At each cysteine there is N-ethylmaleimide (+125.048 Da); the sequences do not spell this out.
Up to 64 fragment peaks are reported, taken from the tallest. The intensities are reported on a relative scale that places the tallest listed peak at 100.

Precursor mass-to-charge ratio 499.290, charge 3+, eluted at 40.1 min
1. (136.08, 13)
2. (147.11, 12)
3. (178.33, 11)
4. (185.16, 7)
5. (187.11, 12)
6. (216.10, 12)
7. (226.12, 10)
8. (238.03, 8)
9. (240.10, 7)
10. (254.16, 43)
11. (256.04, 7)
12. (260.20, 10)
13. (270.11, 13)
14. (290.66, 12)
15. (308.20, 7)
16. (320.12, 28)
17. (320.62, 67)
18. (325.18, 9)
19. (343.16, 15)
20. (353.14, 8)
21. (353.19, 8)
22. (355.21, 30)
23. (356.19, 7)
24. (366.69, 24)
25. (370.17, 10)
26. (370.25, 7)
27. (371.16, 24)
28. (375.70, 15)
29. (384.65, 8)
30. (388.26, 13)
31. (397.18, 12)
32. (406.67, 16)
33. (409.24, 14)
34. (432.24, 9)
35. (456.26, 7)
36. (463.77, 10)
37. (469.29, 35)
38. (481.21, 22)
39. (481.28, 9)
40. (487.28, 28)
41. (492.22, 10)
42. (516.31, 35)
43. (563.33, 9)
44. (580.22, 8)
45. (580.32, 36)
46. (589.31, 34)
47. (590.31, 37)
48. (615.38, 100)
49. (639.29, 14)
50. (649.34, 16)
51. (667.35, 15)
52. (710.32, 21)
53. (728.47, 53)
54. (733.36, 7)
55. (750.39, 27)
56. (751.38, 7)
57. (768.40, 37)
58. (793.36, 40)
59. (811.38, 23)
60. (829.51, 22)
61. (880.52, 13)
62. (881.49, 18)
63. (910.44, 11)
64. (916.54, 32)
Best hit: RPTPQSTLVQQLK [0.99]
Mods: none
Elemental formula: C65H114N20O20
Theoretical neutral mass: 1494.8518 Da
Share of listed intensity explained: 48%
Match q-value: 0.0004
Precursor neutral mass: 1494.848 Da
Explained peaks: 147.11 (y1), 260.20 (y2), 388.26 (y3), 516.31 (y4), 615.38 (y5), 308.20 (y5++), 728.47 (y6), 829.51 (y7), 916.54 (y8), 254.16 (b2), 355.21 (b3), 580.32 (b5), 290.66 (b5++), 667.35 (b6), 768.40 (b7), 881.49 (b8), 370.25 (y3-H2O), 649.34 (b6-H2O), 325.18 (b6-H2O++), 750.39 (b7-H2O), 751.38 (b7-NH3), 375.70 (b7-H2O++), 432.24 (b8-H2O++), 216.10 (internal QS), 226.12 (internal PQ), 356.19 (internal VQQ)

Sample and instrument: The study's record names Yarrowia lipolytica and Rhodotorula toruloides. Conditions of this sample: strain: IFO0880; material: cells; method: label-free data-dependent acquisition, Orbitrap Fusion Lumos. Enzymatic digestion was performed using trypsin. Fragmentation technique: HCD.